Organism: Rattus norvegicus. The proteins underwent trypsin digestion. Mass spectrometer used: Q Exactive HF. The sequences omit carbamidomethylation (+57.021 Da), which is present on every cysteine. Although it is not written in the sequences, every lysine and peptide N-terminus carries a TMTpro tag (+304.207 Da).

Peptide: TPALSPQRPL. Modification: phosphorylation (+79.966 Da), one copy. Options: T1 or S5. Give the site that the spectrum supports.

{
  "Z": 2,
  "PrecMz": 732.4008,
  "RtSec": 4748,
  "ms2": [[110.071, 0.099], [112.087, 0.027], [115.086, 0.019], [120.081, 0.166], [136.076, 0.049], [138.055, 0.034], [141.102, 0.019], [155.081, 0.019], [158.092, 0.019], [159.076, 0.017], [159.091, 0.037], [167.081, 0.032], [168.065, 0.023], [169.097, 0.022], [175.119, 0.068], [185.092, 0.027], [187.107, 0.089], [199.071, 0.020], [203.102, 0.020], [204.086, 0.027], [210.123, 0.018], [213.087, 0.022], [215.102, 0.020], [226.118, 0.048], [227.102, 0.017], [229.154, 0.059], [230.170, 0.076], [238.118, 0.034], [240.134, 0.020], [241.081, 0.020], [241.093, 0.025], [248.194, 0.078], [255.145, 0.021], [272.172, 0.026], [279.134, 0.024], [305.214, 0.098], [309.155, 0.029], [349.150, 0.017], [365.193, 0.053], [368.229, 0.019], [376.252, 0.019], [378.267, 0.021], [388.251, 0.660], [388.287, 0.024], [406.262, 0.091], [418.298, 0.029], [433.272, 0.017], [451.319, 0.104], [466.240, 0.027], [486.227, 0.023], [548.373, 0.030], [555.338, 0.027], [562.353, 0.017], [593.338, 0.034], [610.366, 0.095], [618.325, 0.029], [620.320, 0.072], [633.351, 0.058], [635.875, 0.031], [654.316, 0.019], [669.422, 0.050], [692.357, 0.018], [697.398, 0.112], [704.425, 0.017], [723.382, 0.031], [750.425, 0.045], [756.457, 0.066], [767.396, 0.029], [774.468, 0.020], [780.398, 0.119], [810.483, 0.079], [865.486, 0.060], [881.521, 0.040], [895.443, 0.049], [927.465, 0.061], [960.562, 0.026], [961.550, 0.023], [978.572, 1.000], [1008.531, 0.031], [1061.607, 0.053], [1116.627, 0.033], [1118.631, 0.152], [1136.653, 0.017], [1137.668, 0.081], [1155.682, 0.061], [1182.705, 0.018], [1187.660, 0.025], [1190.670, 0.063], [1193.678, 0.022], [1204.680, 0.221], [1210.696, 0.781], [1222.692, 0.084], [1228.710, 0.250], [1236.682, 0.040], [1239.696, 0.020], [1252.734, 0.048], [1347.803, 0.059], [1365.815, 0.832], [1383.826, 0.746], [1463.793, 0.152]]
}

The location is T1: T[Phospho]PALSPQRPL. Agreement with y(6)+ at 697.398, y(7)+ at 810.483 and y(9)+ at 978.572 is found for T1 but not for S5.

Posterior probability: 0.99
Fragment ions: 978.572: y(9)+, 1463.793: p+, 697.398: y(6)+, 305.214: intact tag, 610.366: y(5)+, 1137.668: b(8)-H3PO4+, 810.483: y(7)+, 756.457: b(5)-H3PO4+, 229.154: y(2)+, 669.422: b(4)-H3PO4+, 881.521: y(8)+, 593.338: y(5)-NH3+, 618.325: b(8)++, 767.396: b(4)+, 112.087: imm R-NH3, 960.562: y(9)-H2O+, 961.550: y(9)-NH3+, 486.227: b(1)+, 654.316: b(3)+, 368.229: y(3)-NH3+